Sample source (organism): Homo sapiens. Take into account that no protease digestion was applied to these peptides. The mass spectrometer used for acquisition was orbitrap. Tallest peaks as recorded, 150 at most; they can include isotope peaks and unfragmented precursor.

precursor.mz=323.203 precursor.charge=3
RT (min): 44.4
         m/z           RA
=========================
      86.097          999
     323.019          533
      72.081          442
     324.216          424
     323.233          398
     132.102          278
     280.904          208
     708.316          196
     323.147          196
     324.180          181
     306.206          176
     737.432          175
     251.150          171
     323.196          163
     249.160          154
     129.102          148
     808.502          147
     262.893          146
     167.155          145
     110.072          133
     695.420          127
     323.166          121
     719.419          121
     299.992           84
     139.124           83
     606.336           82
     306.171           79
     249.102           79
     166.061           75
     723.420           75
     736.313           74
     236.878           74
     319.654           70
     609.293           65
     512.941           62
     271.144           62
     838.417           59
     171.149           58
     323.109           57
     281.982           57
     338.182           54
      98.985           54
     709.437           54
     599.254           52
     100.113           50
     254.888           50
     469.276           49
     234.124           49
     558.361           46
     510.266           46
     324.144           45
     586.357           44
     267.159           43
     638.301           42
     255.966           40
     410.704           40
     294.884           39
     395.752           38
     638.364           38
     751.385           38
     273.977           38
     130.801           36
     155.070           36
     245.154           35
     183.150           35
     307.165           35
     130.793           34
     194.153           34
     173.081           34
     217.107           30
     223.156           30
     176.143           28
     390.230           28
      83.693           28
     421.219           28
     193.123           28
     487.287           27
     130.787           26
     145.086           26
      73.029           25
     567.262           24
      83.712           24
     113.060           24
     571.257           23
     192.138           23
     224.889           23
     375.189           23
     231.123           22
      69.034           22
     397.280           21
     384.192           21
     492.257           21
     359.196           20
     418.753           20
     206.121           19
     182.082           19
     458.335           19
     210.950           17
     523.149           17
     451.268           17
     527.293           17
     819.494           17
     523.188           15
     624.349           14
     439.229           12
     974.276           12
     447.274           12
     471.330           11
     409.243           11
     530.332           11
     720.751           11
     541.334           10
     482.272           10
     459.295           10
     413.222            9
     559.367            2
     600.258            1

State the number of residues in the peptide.
9 amino acid residues.

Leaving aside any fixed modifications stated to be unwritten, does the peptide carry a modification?
Negative.

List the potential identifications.
IHSTAKVVL [confident]

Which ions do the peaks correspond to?
132.10: y1 | 458.34: y4 | 251.15: b2 | 338.18: b3 | 439.23: b4 | 510.27: b5 | 638.36: b6 | 737.43: b7 | 418.75: b8^2 | 421.22: b4-H2O | 492.26: b5-H2O | 719.42: b7-H2O | 223.16: a2 | 482.27: a5 | 709.44: a7 | 72.08: V immonium | 86.10: L/I immonium | 110.07: H immonium